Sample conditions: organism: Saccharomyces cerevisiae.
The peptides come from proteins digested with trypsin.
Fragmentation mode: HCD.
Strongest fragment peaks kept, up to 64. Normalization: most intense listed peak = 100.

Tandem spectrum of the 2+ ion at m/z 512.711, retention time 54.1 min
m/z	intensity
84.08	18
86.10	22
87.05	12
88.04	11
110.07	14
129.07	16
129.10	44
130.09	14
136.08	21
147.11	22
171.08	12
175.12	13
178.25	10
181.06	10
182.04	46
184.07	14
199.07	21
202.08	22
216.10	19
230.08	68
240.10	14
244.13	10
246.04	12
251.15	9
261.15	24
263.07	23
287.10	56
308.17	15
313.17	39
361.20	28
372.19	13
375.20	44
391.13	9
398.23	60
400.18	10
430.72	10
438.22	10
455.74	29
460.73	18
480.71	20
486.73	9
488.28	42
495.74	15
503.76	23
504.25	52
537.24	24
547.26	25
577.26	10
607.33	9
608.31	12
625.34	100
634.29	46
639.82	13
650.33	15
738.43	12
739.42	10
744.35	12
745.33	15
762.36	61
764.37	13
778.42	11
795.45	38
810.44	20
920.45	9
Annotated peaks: 175.12 [y1 +R]; 361.20 [y2 +W]; 547.26 [y4 +GE]; 634.29 [y5 +S]; 762.36 [y6 +Q]; 263.07 [b2 +DM(ox)]; 391.13 [b3 +Q]; 744.35 [y6-H2O]; 745.33 [y6-NH3]; 199.07 [b2-CH4SO]; 88.04 [a1]; 480.71 [parent-CH4SO++]
Proposed peptide: DM(ox)QSGEWR
Match confidence: 99%
Calculated mass: 1023.4080 Da; Cleavages seen: 5 of 7; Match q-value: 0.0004; Measured neutral mass: 1023.407 Da; Residues the ladder does not order: D1-M2, G5-E6